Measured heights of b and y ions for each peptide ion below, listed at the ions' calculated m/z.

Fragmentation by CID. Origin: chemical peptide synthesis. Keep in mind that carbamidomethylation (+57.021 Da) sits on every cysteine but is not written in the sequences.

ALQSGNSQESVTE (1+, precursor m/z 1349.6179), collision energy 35
457.241	32	b5
564.251	11	y5
571.283	21	b6
658.315	42	b7
692.310	32	y6
779.342	42	y7
786.374	137	b8
893.385	21	y8
915.417	410	b9
950.406	168	y9
1002.449	179	b10
1037.438	305	y10
1101.517	999	b11
1165.497	263	y11
1202.565	558	b12
1278.581	32	y12

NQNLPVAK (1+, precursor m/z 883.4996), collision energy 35
357.152	130	b3
414.271	999	y4
470.236	290	b4
527.355	150	y5
567.289	30	b5
641.398	160	y6
666.357	100	b6
737.394	210	b7
769.457	40	y7

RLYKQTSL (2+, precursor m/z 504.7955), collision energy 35
219.134	160	y2
270.192	100	b2
281.179	20	b4(2+)
320.182	90	y3
345.208	70	b5(2+)
395.732	280	b6(2+)
426.745	40	y7(2+)
433.256	569	b3
439.248	420	b7(2+)
448.240	999	y4
561.351	619	b4
576.335	80	y5
689.409	549	b5
739.398	40	y6
790.457	170	b6
852.483	40	y7
877.489	10	b7

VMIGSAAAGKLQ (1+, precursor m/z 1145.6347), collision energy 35
388.255	20	y3
445.277	60	y4
516.314	60	y5
559.291	20	b6
587.351	50	y6
630.328	40	b7
658.388	30	y7
701.365	90	b8
745.420	10	y8
758.387	70	b9
802.442	70	y9
886.482	200	b10
915.526	70	y10
999.566	999	b11
1046.566	20	y11

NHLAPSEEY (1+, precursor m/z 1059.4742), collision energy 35
365.193	300	b3
436.230	629	b4
440.166	10	y3
533.283	30	b5
620.315	20	b6
624.251	999	y5
695.288	669	y6
749.358	240	b7
808.372	150	y7
878.400	599	b8
945.431	140	y8

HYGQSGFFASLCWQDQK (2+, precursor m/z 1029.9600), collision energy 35
704.336	200	y5
864.367	400	y6
924.400	400	b8
961.431	400	y16(2+)
977.451	200	y7
995.437	599	b9
1064.483	799	y8
1135.520	400	y9
1195.553	400	b11
1282.589	400	y10
1355.584	400	b12
1486.678	400	y12
1573.710	400	y13
1669.722	400	b14
1758.790	799	y15
1784.749	999	b15

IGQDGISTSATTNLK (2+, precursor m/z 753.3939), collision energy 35
260.197	30	y2
299.171	40	b3
367.706	20	y7(2+)
374.240	50	y3
414.198	170	b4
471.220	60	b5
475.287	90	y4
546.798	20	y11(2+)
576.335	150	y5
584.304	160	b6
647.372	140	y6
668.341	160	y13(2+)
671.336	50	b7
696.852	80	y14(2+)
734.404	230	y7
772.384	40	b8
835.452	260	y8
859.416	20	b9
922.484	999	y9
930.453	30	b10
1031.500	40	b11
1035.568	100	y10
1092.589	350	y11
1132.548	10	b12
1207.616	150	y12
1246.591	30	b13
1359.675	60	b14

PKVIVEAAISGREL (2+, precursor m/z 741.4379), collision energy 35
226.155	45	b2
325.223	123	b3
369.231	56	b7(2+)
373.214	22	y7(2+)
404.750	11	b8(2+)
417.246	67	y3
438.307	123	b4
473.254	146	y9(2+)
474.267	281	y4
504.808	22	b10(2+)
533.319	22	b11(2+)
537.376	168	b5
561.299	359	y5
579.330	11	y11(2+)
611.369	281	b12(2+)
628.864	34	y12(2+)
666.419	314	b6
674.383	281	y6
675.891	999	b13(2+)
692.912	135	y13(2+)
745.420	101	y7
808.493	247	b8
816.457	303	y8
921.577	292	b9
945.500	393	y9
1008.609	662	b10
1044.568	326	y10
1065.630	45	b11
1157.652	258	y11
1221.731	45	b12
1256.721	225	y12
1384.816	22	y13

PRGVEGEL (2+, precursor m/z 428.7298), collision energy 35
132.102	170	y1
254.161	70	b2
261.145	20	y2
270.150	50	b5(2+)
298.661	60	b6(2+)
318.166	70	y3
363.182	999	b7(2+)
410.251	260	b4
447.209	40	y4
539.294	460	b5
596.315	160	b6
603.298	20	y6
725.358	969	b7

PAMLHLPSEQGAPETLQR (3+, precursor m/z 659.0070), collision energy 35
300.138	10	b3
372.206	270	y6(2+)
407.725	20	y7(2+)
413.222	20	b4
416.262	20	y3
424.228	20	b8(2+)
436.235	10	y8(2+)
488.750	30	b9(2+)
500.265	30	y9(2+)
517.309	80	y4
550.281	60	b5
552.779	160	b10(2+)
564.786	10	y10(2+)
581.290	250	b11(2+)
608.302	140	y11(2+)
616.808	659	b12(2+)
646.352	60	y5
663.365	60	b6
713.370	50	y13(2+)
729.856	30	b14(2+)
743.405	999	y6
760.417	30	b7
780.380	20	b15(2+)
781.900	20	y14(2+)
814.442	60	y7
838.442	20	y15(2+)
847.449	20	b8
871.463	150	y8
900.951	40	b17(2+)
903.962	90	y16(2+)
939.481	30	y17(2+)
976.492	50	b9
999.522	20	y9
1104.551	30	b10
1161.572	10	b11
1215.596	10	y11
1232.609	110	b12

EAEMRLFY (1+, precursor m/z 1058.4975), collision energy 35
598.335	20	y4
617.271	180	b5
729.375	999	y5
730.355	110	b6
858.418	30	y6
877.424	310	b7
929.455	410	y7

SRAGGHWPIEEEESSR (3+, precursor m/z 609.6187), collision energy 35
175.119	20	y1
239.616	10	y4(2+)
244.140	20	b2
262.151	20	y2
283.643	80	b6(2+)
349.183	90	y3
368.659	20	y6(2+)
372.199	10	b4
376.683	490	b7(2+)
425.209	250	b8(2+)
429.220	20	b5
478.226	120	y4
481.751	240	b9(2+)
489.722	20	y8(2+)
538.249	959	y9(2+)
546.273	290	b10(2+)
566.279	999	b6
631.288	320	y10(2+)
675.315	110	b12(2+)
728.329	80	y12(2+)
736.311	210	y6
739.837	140	b13(2+)
752.359	889	b7
756.839	20	y13(2+)
783.353	110	b14(2+)
792.358	70	y14(2+)
826.869	30	b15(2+)
849.411	40	b8
865.353	500	y7
870.408	10	y15(2+)
962.495	20	b9
978.437	140	y8
1075.490	759	y9
1261.570	10	y10

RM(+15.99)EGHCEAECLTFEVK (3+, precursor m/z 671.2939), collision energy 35
245.608	98	b4(2+)
246.181	118	y2
312.174	20	y5(2+)
314.137	59	b5(2+)
375.224	39	y3
394.152	157	b6(2+)
433.186	78	b3
458.674	372	b7(2+)
490.208	78	b4
494.192	353	b8(2+)
522.292	157	y4
548.771	39	y9(2+)
558.714	372	b9(2+)
613.292	118	y10(2+)
623.340	294	y5
627.267	568	b5
638.729	431	b10(2+)
693.307	176	y11(2+)
695.271	215	b11(2+)
736.424	372	y6
745.795	196	b12(2+)
761.837	39	y12(2+)
787.297	59	b6
790.348	176	y13(2+)
819.329	137	b13(2+)
854.869	20	y14(2+)
883.850	999	b14(2+)
896.455	392	y7
916.340	39	b7
928.387	39	y15(2+)
933.384	294	b15(2+)
987.377	39	b8
1025.497	313	y8
1096.534	470	y9
1116.420	39	b9
1225.577	137	y10
1385.608	39	y11
1389.534	20	b11

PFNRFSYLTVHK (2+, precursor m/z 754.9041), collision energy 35
284.172	102	y2
383.240	51	y3
484.288	85	y4
513.264	34	b8(2+)
515.273	51	b4
563.788	85	b9(2+)
597.372	51	y5
613.322	34	b10(2+)
632.844	34	y10(2+)
662.341	34	b5
681.851	626	b11(2+)
706.378	51	y11(2+)
847.467	17	y7
912.436	85	b7
994.536	34	y8
1025.520	203	b8
1126.568	169	b9
1225.636	999	b10
1362.695	85	b11